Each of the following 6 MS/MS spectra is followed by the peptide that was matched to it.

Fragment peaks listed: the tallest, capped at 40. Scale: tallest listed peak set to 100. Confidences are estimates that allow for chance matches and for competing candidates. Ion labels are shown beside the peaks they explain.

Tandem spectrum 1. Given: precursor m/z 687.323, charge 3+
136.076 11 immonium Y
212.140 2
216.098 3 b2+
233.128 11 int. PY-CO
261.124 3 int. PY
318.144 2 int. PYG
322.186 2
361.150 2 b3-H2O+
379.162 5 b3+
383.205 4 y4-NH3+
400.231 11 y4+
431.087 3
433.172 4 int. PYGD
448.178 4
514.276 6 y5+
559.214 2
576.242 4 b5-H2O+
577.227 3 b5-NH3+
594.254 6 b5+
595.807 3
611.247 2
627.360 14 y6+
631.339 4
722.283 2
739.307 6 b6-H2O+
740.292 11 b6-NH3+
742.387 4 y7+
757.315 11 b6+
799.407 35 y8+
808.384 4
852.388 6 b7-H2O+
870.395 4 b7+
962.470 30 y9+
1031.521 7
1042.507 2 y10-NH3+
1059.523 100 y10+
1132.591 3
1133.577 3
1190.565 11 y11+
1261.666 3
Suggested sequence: QSYSQYIMPYGDLNPGAR (very high)
Modifications: none
Matched intensity: 88%

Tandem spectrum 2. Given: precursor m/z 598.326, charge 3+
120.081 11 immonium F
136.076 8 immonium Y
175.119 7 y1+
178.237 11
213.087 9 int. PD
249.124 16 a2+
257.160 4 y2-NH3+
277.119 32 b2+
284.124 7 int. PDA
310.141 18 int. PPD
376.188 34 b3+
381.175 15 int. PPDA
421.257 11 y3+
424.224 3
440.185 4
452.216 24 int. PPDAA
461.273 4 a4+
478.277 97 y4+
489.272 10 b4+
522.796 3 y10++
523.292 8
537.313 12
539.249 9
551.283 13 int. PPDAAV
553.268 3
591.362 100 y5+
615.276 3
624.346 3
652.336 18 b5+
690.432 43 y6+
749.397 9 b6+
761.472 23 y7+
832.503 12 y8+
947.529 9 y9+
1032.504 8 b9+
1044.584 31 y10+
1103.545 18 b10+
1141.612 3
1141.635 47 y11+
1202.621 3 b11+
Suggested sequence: FEVIYPPDAAVLGFVR (very high)
Modifications: none
Matched intensity: 91%
Protein match: DNA repair protein complementing XP-C cells homolog (LOC113508369, A0A7E5X1V4)
Location: 984-999

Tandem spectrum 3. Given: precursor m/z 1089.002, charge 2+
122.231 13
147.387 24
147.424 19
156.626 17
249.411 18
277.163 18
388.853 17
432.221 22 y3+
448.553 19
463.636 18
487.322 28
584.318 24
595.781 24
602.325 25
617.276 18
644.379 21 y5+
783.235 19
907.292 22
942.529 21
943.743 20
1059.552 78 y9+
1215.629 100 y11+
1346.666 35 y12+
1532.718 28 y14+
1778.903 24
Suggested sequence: ADVNGGMADMGVSQAELVEQR (high)
Modifications: none
Matched intensity: 42%
Protein match: Facilitated trehalose transporter Tret1-2 homolog isoform X1 (LOC113497880, A0A7E5VZC9)
Location: 47-67

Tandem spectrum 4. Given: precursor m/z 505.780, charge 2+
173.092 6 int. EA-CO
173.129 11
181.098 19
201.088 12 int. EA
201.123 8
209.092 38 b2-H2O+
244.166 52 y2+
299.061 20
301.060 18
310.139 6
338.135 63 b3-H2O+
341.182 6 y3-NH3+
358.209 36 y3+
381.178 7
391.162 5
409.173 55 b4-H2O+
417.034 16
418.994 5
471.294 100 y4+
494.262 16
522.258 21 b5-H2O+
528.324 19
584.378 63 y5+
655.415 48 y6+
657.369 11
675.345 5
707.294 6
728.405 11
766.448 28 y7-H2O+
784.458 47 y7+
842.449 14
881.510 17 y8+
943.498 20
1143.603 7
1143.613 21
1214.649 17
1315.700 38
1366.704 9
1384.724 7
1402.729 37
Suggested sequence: EPEAILNPK (very high)
Modifications: none
Matched intensity: 63%
Protein match: Aminoacyl tRNA synthase complex-interacting multifunctional protein 1 (LOC113497977, A0A7E5VZ77)
Location: 241-249

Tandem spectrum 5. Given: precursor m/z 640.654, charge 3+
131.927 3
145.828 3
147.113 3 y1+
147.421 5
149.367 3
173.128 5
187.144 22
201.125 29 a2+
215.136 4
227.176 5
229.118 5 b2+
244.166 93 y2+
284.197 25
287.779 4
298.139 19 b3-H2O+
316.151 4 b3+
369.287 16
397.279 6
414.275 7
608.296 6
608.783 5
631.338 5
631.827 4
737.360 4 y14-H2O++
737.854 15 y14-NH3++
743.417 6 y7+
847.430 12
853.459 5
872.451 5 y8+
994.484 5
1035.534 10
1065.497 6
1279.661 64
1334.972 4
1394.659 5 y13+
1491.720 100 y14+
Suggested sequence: DLSLPGNSTYENTGARPK (very high)
Modifications: none
Matched intensity: 55%

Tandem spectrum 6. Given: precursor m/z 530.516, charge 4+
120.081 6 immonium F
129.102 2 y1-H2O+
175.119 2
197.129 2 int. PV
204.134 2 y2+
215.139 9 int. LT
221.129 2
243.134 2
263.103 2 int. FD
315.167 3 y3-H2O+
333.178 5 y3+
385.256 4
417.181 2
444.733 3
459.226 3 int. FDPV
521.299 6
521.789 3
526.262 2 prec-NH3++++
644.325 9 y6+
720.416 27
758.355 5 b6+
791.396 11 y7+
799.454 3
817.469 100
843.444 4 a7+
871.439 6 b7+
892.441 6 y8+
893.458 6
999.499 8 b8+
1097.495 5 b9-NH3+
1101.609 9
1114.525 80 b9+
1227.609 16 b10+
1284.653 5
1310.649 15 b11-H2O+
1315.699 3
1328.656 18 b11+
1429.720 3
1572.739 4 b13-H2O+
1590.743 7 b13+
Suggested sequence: RRSDENIQDLTFDPVEGK (very high)
Modifications: none
Matched intensity: 56%

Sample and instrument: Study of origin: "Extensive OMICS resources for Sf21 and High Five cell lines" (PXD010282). Organisms in this study: Spodoptera frugiperda and Trichoplusia ni. The proteins had been digested by trypsin. The peak lists were processed by MaxQuant, which moves fragments of known charge to their 1+ m/z.